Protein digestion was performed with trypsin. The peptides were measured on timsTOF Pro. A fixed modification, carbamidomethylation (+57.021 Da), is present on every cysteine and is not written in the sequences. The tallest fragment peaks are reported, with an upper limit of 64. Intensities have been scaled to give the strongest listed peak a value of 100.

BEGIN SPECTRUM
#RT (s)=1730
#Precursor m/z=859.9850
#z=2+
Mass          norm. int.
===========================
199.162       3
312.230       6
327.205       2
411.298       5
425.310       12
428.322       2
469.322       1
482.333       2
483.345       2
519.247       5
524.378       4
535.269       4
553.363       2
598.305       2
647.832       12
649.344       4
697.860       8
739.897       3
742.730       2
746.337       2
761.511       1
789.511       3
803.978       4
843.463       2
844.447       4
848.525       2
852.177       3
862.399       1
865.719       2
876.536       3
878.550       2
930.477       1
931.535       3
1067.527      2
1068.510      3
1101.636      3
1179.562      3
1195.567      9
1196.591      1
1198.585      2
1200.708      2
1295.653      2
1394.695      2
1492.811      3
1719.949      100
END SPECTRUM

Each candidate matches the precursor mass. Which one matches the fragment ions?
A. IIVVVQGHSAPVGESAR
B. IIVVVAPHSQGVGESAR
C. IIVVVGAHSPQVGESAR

IIVVVGAHSPQVGESAR, candidate C.

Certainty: 0.99
Annotation:
y5	519.247
y9	930.477
y10	1067.527
y12	1195.567
y12++	598.305
y13++	647.832
y15	1492.811
b4	425.310
b5	524.378
b8	789.511
b9	876.536
b11	1101.636
b12	1200.708
a8	761.511
internal-IVV	312.230
internal-VVGA	327.205
internal-IVVV	411.298